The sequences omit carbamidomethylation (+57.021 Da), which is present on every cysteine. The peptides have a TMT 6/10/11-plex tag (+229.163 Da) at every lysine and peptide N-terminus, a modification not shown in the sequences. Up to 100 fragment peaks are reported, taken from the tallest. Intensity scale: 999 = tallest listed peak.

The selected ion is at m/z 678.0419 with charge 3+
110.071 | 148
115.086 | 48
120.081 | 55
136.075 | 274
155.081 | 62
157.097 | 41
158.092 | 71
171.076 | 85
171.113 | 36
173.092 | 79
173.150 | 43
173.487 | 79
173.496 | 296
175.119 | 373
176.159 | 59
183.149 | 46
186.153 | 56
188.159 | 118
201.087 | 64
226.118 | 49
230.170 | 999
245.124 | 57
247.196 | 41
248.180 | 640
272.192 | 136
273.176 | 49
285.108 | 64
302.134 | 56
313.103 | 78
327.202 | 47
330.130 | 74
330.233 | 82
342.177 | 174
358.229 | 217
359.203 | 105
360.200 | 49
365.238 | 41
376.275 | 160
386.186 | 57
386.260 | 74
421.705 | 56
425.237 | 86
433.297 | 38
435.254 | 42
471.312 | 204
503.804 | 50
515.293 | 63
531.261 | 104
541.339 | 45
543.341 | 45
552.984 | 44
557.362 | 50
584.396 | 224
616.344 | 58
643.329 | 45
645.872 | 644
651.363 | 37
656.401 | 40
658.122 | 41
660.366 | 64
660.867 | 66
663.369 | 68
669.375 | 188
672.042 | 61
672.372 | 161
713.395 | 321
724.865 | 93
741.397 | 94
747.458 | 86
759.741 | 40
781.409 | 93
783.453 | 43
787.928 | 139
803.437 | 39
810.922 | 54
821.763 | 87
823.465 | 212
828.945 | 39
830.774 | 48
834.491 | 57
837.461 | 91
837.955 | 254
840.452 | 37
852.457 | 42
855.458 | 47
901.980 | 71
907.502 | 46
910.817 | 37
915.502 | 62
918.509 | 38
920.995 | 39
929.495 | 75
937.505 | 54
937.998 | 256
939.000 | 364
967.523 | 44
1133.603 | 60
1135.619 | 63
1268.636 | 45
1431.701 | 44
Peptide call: QLIYSTNNRPTGVPSR (prob. 99%)
Modified residues: only the fixed ones | Chemical formula: C85[13C]4H147N26[15N]O27 | Monoisotopic mass: 2031.1064 Da | Precursor mass error: -1.3 ppm | Intensity explained: 43% | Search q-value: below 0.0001
Peak labels: Y immonium (136.075), y_1-NH3 (158.092), y_1 (175.119), whole tag (230.170), y_2-NH3 (245.124), a_1 (330.233), y_3-NH3 (342.177), b_1 (358.229), y_3 (359.203), y_8 2+ (435.254), b_2 (471.312), y_5 (515.293), b_3 (584.396), y_6 (616.344), y_12 2+ (643.329), b_9-H2O 2+ (651.363), b_9 2+ (660.366), b_9 2+ M+1 (660.867), p-H2O 3+ (672.042), p-NH3 3+ (672.372), y_7 (713.395), y_13 2+ (724.865), b_4 (747.458), y_14 2+ (781.409), b_12 2+ (787.928), b_13-NH3 2+ (828.945), b_5 (834.491), b_13 2+ (837.461), y_15 2+ (837.955), b_6-NH3 (918.509), b_15-NH3 2+ (920.995), b_15 2+ (929.495), y_12-NH3 (1268.636), y_13-NH3 (1431.701)

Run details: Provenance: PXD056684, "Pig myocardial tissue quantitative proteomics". The analysed material came from Sus scrofa domesticus. Sample details: strain: Large White; material: myocardial tissue. The proteins were cleaved with trypsin. These are HCD spectra acquired on Orbitrap Fusion.